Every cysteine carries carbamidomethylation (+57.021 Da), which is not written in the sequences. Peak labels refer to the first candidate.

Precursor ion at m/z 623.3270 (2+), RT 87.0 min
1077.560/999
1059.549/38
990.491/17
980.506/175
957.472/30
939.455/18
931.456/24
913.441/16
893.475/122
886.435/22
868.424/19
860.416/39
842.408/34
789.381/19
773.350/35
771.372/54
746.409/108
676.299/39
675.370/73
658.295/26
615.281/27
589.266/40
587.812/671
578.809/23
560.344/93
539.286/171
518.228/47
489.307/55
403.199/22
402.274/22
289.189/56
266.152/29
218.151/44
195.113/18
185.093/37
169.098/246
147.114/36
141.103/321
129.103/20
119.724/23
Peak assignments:
1077.56	y11+
587.81	y12++
141.10	a2+
169.10	b2+
980.51	y10+
539.29	y11++
893.48	y9+
746.41	y8+
560.34	y6+
675.37	y7+
289.19	y3+
489.31	y5+
518.23	int PSFAD
218.15	y2+
589.27	int PSFADA
1059.55	y11-H2O+
185.09	int PS
147.11	y1+
957.47	b10+
266.15	b3+
615.28	int PPSFAD
578.81	y12-H2O++
403.20	int PSFA
402.27	y4+
129.10	y1-H2O+
195.11	int PP
939.46	b10-H2O+
Likeliest peptide: APPSFADASIAAK (99%)
Modifications: none
Molecular formula: C56H88N14O18
Theoretical neutral mass: 1244.6401 Da
Precursor error: -0.5 ppm
Intensity explained: 91%
Bond coverage: 12 of 12
From protein: F-ATPase gamma subunit (CELE_Y69A2AR.18, Q95XJ0)
Observed mass: 1244.639 Da
Order not shown by the fragments: none

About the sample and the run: Derived from Caenorhabditis elegans. Conditions of this sample: material: whole body; genotype: wild type; treatment: Pseudomonas lurida MYb11; time: 12 h post L4 (young adult); medium: peptone-free medium plates. Proteolysis was carried out with trypsin. The peptide ions were fragmented by HCD; the mass spectrometer was Orbitrap Fusion Lumos.